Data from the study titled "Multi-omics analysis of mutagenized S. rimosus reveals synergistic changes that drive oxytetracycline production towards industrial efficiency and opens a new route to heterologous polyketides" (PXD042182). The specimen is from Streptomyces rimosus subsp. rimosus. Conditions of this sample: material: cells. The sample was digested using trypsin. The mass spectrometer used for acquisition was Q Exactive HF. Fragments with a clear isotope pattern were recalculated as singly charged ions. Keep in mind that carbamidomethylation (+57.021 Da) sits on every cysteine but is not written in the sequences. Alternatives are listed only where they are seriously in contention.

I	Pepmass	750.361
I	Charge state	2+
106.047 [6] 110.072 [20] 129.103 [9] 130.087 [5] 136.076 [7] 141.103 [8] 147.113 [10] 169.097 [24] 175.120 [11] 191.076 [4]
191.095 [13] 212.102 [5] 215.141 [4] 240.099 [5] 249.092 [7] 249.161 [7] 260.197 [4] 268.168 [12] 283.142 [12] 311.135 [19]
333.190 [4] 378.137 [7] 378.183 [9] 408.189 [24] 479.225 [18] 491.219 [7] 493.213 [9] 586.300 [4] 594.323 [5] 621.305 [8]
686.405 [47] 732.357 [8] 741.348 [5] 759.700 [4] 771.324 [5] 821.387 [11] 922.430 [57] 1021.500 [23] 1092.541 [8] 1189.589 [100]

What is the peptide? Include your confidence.
[Gln->pyro-Glu]-QGAAPAVTAEKDCAK 99%

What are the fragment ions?
1189.59 [y11], 922.43 [y8], 408.19 [b5], 169.10 [int(AP)], 1021.50 [y9], 311.14 [b4], 479.23 [b6], 283.14 [a4], 268.17 [int(PAV)], 821.39 [y7], 147.11 [y1], 129.10 [y1-H2O], 493.21 [y4], 378.18 [y3], 621.31 [y5], 1092.54 [y10], 141.10 [int(AP-CO)], 741.35 [precursor-H2O++], 240.10 [b3], 130.09 [y1-NH3], 212.10 [a3], 586.30 [y11-H2O++]

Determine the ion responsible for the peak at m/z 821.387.
m/z 821.387 is due to y7, that is, the last 7 residues (AEKDCAK), charge 1+.

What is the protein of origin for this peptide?
TQXA domain-containing protein (SRIMR7_26685, A0ABY3Z6I0), residues 316 to 330.

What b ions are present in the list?
b3, b4, b5 and b6.

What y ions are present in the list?
y1, y3, y4, y5, y7, y8, y9, y10 and y11.